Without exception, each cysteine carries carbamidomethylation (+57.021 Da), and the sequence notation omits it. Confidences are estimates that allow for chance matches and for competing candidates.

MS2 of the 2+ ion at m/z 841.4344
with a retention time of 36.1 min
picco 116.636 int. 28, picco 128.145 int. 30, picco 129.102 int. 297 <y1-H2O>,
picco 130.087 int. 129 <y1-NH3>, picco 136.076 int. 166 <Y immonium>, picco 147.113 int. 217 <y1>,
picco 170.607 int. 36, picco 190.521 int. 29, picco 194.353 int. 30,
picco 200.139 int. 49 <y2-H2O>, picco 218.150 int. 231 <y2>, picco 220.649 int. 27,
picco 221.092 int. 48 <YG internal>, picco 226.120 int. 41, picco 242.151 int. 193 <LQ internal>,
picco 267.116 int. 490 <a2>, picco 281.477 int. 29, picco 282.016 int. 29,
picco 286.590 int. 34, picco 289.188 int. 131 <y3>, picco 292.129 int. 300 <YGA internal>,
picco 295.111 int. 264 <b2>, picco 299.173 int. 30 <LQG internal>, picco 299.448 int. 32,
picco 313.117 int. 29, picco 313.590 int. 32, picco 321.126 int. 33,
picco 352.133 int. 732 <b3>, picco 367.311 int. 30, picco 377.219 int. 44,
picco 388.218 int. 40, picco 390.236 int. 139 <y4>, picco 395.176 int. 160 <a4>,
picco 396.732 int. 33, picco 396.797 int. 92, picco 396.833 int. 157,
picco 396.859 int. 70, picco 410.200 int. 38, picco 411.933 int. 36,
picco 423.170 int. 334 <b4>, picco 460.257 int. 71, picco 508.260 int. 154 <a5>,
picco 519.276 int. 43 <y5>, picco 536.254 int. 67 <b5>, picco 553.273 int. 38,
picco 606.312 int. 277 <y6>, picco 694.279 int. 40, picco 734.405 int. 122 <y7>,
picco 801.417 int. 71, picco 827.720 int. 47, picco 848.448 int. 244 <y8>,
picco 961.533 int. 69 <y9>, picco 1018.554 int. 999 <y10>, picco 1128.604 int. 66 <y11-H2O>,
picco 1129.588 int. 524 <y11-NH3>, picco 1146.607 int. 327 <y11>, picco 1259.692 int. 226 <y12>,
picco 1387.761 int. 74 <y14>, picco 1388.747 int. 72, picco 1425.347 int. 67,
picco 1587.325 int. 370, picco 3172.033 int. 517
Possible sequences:
#1 MYGALQGLNKSETAAK - confident, 99%
Elemental formula: C72H120N20O24S | Calculated mass: 1680.8505 Da | Precursor error: +2.2 ppm | Intensity explained: 76% | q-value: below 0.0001 | Protein match: 2,3-bisphosphoglycerate-dependent phosphoglycerate mutase (Smp_096760, G4VJD5) | Residues the ladder does not order: M1-Y2

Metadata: The sample comes from Schistosoma mansoni. Recorded for this sample: material: esophageal fragment; time: adult, 45 days after mouse infection. The digest was prepared with trypsin.